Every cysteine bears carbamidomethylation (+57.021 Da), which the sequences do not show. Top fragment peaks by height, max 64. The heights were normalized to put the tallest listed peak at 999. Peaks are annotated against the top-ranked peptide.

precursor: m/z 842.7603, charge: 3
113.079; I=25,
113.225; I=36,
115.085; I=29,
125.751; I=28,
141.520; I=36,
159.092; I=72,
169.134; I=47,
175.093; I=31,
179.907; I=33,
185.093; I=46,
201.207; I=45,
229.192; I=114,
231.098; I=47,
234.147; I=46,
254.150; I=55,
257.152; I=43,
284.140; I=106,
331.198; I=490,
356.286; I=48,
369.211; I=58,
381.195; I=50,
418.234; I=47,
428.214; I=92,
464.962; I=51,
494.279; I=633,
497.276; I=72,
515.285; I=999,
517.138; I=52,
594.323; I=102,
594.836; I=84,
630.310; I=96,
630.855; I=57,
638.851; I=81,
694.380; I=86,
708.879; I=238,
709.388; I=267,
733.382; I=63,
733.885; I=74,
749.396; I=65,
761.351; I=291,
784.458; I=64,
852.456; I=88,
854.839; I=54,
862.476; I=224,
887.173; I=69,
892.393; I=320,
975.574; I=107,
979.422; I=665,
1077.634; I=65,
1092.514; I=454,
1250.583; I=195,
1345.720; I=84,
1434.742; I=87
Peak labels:
234.147,y2 +SK
331.198,y3 +P
418.234,y4 +S
515.285,y5 +P
630.310,y6 +D
761.351,y7 +M
892.393,y8 +M
979.422,y9 +S
1092.514,y10 +L
1250.583,y12 +SA
284.140,b2 +WP
381.195,b3 +P
494.279,b4 +L
749.396,b7 +PGT
862.476,b8 +L
975.574,b9 +L
1434.742,b14
497.276,y5-H2O
1345.720,b13-H2O
185.093,internal-PS
231.098,internal-TE
159.092,imm. W
Interpretation: WPPLPGTLLTEASALSMMDPSPSK
P(correct): 99%
Cleavages seen: 16 of 23; From protein: von Willebrand factor C and EGF domain-containing protein (VWCE, Q96DN2); Residues: 887-910; Taxon: Homo sapiens

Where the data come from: The sample was sourced from Homo sapiens. Proteolysis was carried out with trypsin. Fragmentation mode: HCD.